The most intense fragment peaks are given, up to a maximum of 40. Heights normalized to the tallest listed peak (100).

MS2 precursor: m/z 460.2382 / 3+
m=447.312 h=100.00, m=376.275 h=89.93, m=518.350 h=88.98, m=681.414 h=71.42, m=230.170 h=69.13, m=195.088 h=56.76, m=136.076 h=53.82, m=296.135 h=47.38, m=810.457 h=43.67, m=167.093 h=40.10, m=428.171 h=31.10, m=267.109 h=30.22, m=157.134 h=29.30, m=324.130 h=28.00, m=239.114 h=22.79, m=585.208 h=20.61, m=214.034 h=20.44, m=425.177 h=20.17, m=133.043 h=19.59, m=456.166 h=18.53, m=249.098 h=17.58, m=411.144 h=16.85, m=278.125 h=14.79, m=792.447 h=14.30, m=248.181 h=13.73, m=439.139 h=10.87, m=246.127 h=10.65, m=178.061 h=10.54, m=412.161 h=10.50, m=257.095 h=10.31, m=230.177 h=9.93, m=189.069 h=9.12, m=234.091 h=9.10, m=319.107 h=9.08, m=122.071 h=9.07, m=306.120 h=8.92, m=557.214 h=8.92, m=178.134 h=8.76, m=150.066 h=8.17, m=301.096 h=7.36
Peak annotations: Imm-C(cam) (133.043), Imm-Y (136.076), int. GH-CO (167.093), int. GH (195.088), tag ion (230.170), int. HE-CO (239.114), a2 (246.127), int. HE-H2O (249.098), int. HE (267.109), int. TGH-H2O (278.125), int. TGH (296.135), int. C(+57.02)TG-H2O (301.096), int. GHE-H2O (306.120), int. C(+57.02)TG (319.107), int. GHE (324.130), y1 (376.275), int. TGHE (425.177), y2 (447.312), int. C(+57.02)TGH (456.166), y3 (518.350), y4 (681.414), y5-H2O (792.447), y5 (810.457)
Proposed peptide: LC(+57.02)TGHEYAAK(+229.16) (0.99)
Modifications: carbamidomethylation on C2 and a TMT 6/10/11-plex tag on K10
Elemental formula: C57[13C]4H96N15[15N]O18S
Calculated monoisotopic mass: 1377.6914 Da
Precursor mass error: +1.0 ppm
From protein: Calcium/calmodulin-dependent protein kinase type II subunit beta (Camk2b, P28652)
Protein positions: 34-43
Species: Mus musculus
Order taken from the database: L1-H5

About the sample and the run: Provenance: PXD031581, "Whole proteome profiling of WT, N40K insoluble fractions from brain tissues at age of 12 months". organism=Mus musculus. The sample: run type: fraction series; material: hippocampus; time: 12 months of age; extract: RIPA-insoluble fraction (8 M urea, 2% SDS); tmt mix: wild type and N40K transgenic; fraction: 28. Proteolysis was carried out with trypsin. The instrument was Q Exactive HF, and the fragmentation method was HCD.